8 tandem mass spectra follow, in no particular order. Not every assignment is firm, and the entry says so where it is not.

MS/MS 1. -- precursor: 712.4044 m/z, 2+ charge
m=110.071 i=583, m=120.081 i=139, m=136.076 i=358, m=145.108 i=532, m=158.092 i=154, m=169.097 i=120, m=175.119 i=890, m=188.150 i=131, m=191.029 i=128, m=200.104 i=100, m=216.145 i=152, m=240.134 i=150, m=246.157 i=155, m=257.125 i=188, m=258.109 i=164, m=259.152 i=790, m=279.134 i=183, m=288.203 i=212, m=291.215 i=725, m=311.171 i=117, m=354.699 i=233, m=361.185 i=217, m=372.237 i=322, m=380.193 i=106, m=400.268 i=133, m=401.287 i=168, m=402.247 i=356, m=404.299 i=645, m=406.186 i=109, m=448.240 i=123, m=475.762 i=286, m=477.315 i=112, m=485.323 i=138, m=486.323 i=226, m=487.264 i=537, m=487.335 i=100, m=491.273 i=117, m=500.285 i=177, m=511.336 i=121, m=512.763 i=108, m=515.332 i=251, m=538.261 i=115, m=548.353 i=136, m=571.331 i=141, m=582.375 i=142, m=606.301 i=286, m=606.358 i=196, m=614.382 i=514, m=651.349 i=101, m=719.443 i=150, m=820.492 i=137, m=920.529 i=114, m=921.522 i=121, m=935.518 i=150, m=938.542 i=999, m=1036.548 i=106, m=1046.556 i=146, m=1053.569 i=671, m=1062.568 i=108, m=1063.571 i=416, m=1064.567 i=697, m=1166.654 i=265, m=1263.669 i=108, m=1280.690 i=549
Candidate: [+144.1021]-NLNGTLHELLR (0.65)
Peak labels:
  110.071 imm(H)
  145.108 tag ion
  158.092 y1-NH3
  175.119 y1
  259.152 b1
  288.203 y2
  372.237 b2
  380.193 internal-LHE
  401.287 y3
  920.529 y8-H2O
  921.522 y8-NH3
  938.542 y8

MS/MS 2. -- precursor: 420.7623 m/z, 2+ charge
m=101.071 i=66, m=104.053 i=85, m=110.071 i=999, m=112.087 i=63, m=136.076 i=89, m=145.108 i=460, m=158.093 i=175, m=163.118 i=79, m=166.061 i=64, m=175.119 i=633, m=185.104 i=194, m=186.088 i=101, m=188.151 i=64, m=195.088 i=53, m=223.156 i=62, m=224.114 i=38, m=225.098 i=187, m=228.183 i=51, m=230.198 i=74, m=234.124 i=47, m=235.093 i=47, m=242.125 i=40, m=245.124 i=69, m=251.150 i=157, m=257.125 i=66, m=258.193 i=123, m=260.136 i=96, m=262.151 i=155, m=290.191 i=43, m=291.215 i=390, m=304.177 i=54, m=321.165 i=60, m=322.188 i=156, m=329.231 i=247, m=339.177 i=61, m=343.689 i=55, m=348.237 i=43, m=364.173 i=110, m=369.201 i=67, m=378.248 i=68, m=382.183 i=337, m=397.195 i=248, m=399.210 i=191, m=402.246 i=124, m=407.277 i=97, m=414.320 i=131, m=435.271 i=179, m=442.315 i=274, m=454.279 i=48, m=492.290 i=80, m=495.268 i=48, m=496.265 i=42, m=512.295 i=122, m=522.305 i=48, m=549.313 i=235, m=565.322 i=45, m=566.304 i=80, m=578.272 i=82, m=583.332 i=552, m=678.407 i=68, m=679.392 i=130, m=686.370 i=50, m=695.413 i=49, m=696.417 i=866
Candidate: unidentified

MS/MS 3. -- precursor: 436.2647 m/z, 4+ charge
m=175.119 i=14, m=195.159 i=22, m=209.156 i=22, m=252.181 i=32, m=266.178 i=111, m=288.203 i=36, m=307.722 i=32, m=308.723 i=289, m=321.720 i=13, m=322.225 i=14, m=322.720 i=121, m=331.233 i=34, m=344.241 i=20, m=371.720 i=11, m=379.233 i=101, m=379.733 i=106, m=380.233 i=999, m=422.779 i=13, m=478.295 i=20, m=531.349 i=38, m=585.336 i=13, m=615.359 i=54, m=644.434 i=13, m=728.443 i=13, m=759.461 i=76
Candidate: none found

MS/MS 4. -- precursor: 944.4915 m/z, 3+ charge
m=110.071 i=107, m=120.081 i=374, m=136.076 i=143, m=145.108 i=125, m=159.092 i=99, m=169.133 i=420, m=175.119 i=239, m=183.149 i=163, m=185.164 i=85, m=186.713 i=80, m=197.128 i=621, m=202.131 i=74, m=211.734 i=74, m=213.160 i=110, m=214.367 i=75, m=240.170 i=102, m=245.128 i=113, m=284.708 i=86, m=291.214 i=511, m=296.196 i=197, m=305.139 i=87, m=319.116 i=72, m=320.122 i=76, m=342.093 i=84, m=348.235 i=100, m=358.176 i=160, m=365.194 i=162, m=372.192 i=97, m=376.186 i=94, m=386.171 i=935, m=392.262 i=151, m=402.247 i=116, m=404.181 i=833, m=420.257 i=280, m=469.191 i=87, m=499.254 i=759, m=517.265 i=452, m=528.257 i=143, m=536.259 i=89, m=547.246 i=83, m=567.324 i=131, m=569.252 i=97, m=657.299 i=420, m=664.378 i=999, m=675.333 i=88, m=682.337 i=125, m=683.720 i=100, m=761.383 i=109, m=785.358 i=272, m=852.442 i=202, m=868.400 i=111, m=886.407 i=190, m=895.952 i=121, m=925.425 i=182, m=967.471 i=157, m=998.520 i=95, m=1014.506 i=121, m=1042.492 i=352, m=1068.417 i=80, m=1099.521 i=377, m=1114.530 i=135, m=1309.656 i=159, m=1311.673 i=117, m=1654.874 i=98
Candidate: unassigned

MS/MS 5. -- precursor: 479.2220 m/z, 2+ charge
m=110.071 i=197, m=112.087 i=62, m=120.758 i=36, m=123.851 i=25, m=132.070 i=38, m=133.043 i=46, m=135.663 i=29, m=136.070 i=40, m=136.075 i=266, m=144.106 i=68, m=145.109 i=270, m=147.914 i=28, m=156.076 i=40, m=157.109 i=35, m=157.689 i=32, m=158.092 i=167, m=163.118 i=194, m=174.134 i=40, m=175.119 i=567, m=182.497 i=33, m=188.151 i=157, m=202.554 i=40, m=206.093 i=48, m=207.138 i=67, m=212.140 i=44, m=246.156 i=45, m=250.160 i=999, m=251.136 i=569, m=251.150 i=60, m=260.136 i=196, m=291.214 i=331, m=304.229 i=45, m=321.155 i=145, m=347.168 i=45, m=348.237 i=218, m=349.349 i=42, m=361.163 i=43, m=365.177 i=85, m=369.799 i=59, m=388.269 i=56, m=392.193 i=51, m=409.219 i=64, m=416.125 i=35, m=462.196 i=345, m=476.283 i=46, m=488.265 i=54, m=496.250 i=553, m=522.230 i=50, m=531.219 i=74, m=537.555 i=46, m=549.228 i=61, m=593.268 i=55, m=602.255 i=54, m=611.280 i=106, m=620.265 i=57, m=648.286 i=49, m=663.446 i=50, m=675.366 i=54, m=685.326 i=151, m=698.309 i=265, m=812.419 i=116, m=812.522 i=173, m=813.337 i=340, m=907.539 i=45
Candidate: [+144.1021]-DSEGSYR (0.55)
Peak labels:
  112.087 imm(R-NH3)
  136.075 imm(Y)
  145.109 tag ion
  157.109 y1-H2O
  158.092 y1-NH3
  175.119 y1
  260.136 b1
  321.155 y2-NH3
  347.168 b2
  593.268 y5-H2O
  602.255 b5-H2O
  611.280 y5
  620.265 b5
  698.309 y6

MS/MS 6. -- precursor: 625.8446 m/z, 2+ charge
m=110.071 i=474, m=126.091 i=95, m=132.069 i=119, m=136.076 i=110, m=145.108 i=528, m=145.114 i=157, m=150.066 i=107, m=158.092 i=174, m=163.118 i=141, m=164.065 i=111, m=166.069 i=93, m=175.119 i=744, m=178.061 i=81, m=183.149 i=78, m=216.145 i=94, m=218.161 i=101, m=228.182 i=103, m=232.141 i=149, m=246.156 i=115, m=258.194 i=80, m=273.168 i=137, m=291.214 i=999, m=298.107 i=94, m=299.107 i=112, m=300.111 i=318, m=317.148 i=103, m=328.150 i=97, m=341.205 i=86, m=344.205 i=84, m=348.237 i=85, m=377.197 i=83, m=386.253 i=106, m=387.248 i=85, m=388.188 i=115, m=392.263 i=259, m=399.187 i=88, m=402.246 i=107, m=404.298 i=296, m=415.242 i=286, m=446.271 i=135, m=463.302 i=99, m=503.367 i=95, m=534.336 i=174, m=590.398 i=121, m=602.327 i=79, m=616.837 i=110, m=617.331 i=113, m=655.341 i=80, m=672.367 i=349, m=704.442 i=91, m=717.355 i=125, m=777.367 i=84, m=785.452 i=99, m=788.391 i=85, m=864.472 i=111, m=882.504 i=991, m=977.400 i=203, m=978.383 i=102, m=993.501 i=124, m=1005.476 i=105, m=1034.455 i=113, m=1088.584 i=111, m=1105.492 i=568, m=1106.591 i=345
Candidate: [+144.1021]-LGEASDFIVR (0.50)
Peak labels:
  145.108 tag ion
  158.092 y1-NH3
  175.119 y1
  258.194 b1
  534.336 y4
  602.327 b5
  616.837 parent-H2O^2+
  617.331 parent-NH3^2+
  717.355 b6
  993.501 y9

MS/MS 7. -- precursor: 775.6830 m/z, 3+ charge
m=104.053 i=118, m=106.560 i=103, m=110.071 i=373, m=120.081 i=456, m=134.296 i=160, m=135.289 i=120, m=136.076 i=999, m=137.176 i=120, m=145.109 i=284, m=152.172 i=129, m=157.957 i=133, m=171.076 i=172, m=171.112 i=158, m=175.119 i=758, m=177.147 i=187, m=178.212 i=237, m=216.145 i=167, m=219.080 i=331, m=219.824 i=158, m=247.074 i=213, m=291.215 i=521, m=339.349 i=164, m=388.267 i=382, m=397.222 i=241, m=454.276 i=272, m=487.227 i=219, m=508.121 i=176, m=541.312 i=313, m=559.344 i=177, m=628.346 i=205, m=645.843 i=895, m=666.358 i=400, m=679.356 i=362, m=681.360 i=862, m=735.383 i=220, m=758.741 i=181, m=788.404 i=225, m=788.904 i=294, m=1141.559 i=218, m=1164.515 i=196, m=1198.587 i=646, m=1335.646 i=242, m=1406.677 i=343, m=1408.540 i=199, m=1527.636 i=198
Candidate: no confident match

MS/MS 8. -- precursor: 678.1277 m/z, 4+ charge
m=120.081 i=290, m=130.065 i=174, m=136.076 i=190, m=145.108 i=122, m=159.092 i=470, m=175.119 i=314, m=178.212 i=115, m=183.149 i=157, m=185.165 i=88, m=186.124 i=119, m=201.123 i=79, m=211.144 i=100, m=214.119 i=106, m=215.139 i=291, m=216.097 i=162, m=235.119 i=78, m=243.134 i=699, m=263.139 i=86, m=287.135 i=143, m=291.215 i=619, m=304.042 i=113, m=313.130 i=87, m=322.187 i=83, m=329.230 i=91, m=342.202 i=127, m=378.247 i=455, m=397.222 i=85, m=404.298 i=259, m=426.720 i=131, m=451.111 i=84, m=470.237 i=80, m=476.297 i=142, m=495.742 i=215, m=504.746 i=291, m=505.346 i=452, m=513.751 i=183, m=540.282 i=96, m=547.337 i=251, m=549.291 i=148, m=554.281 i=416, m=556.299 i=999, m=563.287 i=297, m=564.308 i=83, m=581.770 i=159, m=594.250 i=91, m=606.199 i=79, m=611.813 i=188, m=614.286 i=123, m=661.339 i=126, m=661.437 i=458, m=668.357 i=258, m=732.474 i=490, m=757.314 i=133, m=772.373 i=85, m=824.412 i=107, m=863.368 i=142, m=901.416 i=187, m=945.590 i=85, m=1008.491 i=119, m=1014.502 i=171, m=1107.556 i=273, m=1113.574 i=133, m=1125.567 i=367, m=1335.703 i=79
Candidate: no reliable match

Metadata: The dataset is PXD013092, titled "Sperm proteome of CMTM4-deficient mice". The sample derives from Mus musculus. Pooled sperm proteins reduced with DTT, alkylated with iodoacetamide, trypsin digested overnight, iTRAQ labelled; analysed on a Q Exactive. Sample details: material: sperm; itraq mix: Cmtm4 knockout and wild type. The peptides result from digestion with trypsin. For these measurements the instrument was Q Exactive.